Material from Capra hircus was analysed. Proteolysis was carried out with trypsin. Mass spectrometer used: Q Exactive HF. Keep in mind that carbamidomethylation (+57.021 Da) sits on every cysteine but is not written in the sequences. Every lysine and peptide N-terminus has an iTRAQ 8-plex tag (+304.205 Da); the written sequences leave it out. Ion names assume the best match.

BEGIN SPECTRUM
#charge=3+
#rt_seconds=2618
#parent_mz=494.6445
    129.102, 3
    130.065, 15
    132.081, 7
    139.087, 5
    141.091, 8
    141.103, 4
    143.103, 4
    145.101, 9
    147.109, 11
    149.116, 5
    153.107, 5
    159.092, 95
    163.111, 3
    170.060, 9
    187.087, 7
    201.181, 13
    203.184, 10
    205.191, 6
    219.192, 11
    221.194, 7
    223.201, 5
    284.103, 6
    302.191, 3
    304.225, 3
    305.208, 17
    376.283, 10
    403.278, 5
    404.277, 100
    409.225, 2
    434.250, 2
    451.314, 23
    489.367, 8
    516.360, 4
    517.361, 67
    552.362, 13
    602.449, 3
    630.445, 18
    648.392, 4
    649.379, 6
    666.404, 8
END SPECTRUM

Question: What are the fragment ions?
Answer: 451.314 y_1 +K, 552.362 y_2 +T, 666.404 y_3 +N, 404.277 b_1 +V, 517.361 b_2 +I, 630.445 b_3 +I, 648.392 y_3-H2O, 649.379 y_3-NH3, 376.283 a_1, 489.367 a_2, 602.449 a_3, 159.092 imm. W, 305.208 intact tag

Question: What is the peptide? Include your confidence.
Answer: VIIWNTK
Confidence in the match: 99%

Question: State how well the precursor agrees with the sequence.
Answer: Calculated m/z: 494.6482; error: -7.4 ppm.

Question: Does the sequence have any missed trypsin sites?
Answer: No missed cleavages.